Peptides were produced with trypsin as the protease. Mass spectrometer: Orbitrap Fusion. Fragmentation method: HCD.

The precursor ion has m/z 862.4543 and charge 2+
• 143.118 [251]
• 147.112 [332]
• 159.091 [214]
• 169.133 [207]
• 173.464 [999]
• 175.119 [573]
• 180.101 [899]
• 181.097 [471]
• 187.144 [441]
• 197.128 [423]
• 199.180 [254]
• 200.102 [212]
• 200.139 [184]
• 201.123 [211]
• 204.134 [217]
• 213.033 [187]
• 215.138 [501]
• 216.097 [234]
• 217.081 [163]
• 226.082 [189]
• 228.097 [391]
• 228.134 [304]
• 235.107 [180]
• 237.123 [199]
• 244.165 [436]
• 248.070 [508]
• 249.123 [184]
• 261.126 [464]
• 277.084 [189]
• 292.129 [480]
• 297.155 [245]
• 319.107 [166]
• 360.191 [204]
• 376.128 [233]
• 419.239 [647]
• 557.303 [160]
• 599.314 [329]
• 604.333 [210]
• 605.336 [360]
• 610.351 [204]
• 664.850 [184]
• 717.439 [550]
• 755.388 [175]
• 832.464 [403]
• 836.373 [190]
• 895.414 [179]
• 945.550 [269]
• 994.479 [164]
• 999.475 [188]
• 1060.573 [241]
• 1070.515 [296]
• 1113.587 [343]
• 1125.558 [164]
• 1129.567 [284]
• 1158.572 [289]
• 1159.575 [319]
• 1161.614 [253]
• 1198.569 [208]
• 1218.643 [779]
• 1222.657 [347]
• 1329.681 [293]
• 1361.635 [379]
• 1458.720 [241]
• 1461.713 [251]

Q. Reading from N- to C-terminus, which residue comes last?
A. R, that is, arginine.

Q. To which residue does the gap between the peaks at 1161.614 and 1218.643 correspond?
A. The step is 57.029; glycine (G) has residue mass 57.021 and matches it.

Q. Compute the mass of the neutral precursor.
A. 1722.894 Da, found by subtracting 1.00728 from the m/z and multiplying the difference by 2.

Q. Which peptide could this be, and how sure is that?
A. ITYQGTDIDLGKPFR, 99%

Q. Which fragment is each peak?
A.
175.119: y1
187.144: a2
197.128: b2-H2O
215.138: b2
360.191: b3-H2O
419.239: y3
664.850: y12-H2O²⁺
717.439: y6
755.388: y13²⁺
832.464: y7
945.550: y8
1060.573: y9
1161.614: y10
1218.643: y11
1329.681: y12-NH3

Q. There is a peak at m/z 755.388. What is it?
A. The ion at m/z 755.388 is y13²⁺, corresponding to the last 13 residues (YQGTDIDLGKPFR), charge 2+.

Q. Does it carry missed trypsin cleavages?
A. No, none.

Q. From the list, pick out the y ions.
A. y1, y3, y6, y7, y8, y9, y10, y11 and y13.

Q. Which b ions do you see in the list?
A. b2.